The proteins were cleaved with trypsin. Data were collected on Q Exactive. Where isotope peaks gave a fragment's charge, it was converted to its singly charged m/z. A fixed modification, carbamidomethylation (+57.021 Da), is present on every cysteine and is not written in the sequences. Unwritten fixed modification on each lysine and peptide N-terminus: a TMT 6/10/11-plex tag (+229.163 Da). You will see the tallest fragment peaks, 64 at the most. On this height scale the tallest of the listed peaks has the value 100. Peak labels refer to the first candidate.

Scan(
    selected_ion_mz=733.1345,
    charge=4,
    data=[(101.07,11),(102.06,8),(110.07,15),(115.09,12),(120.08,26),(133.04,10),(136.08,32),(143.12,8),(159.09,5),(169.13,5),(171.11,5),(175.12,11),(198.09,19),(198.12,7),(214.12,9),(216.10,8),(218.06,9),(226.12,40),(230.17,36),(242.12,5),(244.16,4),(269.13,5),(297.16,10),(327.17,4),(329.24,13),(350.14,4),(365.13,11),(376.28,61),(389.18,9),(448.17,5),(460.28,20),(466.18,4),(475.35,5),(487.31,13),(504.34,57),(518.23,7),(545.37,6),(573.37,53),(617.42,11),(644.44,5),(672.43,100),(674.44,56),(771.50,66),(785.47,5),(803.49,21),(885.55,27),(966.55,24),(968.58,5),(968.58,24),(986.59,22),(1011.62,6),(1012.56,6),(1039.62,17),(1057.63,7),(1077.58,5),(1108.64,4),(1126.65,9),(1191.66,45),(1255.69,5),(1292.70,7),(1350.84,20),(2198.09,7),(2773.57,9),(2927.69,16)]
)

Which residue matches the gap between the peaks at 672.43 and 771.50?
It works out to 99.07, which fits valine (V) (residue mass 99.07).

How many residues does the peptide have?
22 residues.

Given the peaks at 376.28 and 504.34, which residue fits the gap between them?
The separation is 128.06, consistent with glutamine (Q) at residue mass 128.06.

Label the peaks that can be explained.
{"376.28": "y1", "504.34": "y2", "617.42": "y3", "674.44": "y4", "803.49": "y5", "966.55": "y6", "1191.66": "y8", "1292.70": "y9", "329.24": "b1", "460.28": "b2", "573.37": "b3", "672.43": "b4", "771.50": "b5", "885.55": "b6", "986.59": "b7", "1057.63": "b8", "487.31": "y2-NH3", "244.16": "y2-NH3 2+", "785.47": "y5-H2O", "1077.58": "y7-NH3", "968.58": "b7-H2O", "1039.62": "b8-H2O", "1126.65": "b9-H2O", "1255.69": "b10-H2O", "545.37": "a3", "644.44": "a4", "143.12": "GL-CO internal", "171.11": "GL internal", "198.09": "NT-H2O internal", "198.12": "PQ-CO internal", "214.12": "VN internal", "216.10": "NT internal", "218.06": "CG internal", "226.12": "PQ internal", "327.17": "TPQ internal", "350.14": "YEG internal", "365.13": "CGF internal", "389.18": "PQY internal", "466.18": "CGFT internal", "518.23": "PQYE internal", "101.07": "immonium Q", "102.06": "immonium E", "120.08": "immonium F", "133.04": "immonium C(cam)", "136.08": "immonium Y", "230.17": "whole tag"}

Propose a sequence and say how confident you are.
{"VMLVVNTASECGFTPQYEGLQK": "very strong, 99%"}